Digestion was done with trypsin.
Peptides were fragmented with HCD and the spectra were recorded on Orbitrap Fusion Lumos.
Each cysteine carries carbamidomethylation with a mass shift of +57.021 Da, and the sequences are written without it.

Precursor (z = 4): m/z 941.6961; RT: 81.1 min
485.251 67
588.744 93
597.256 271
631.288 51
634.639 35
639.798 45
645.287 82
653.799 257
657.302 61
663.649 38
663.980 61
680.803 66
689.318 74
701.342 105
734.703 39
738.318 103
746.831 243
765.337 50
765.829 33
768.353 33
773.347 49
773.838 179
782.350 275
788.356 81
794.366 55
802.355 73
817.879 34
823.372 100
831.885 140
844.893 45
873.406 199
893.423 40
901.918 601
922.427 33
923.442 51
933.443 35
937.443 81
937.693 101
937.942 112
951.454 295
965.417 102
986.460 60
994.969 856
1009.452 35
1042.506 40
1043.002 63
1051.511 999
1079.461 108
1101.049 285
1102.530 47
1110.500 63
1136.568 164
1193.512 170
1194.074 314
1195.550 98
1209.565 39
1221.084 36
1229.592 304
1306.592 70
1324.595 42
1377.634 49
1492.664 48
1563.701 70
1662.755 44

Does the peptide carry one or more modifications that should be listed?
No modification to report.

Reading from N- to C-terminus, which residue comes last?
Residue: arginine (R).

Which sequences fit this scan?
GMVRDENYNNLADAVISVGGINHDVTSGAHGDYFR, very high

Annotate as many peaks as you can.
{"485.251": "y3", "657.302": "y5", "794.366": "y6", "922.427": "y8", "1009.452": "y9", "1110.500": "y10", "1209.565": "y11", "1324.595": "y12", "788.356": "y14(2+)", "844.893": "y15(2+)", "873.406": "y16(2+)", "901.918": "y17(2+)", "951.454": "y18(2+)", "634.639": "y18(3+)", "994.969": "y19(2+)", "663.649": "y19(3+)", "1051.511": "y20(2+)", "701.342": "y20(3+)", "1101.049": "y21(2+)", "1136.568": "y22(2+)", "1194.074": "y23(2+)", "1229.592": "y24(2+)", "802.355": "b7", "965.417": "b8", "1079.461": "b9", "1193.512": "b10", "597.256": "b10(2+)", "1306.592": "b11", "653.799": "b11(2+)", "1377.634": "b12", "689.318": "b12(2+)", "1492.664": "b13", "746.831": "b13(2+)", "1563.701": "b14", "782.350": "b14(2+)", "1662.755": "b15", "831.885": "b15(2+)", "986.460": "y19-NH3(2+)", "1042.506": "y20-H2O(2+)", "1043.002": "y20-NH3(2+)", "1221.084": "y24-NH3(2+)", "588.744": "b10-NH3(2+)", "645.287": "b11-NH3(2+)", "680.803": "b12-NH3(2+)", "738.318": "b13-NH3(2+)", "773.347": "b14-H2O(2+)", "773.838": "b14-NH3(2+)", "823.372": "b15-NH3(2+)", "923.442": "b17-NH3(2+)", "937.443": "precursor-NH3(4+)", "663.980": "y19(3+) isotope", "937.693": "precursor-NH3(4+) isotope", "937.942": "precursor-NH3(4+) 2nd isotope"}

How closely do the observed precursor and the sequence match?
Since the calculated m/z is 941.6934, the error works out to +2.9 ppm.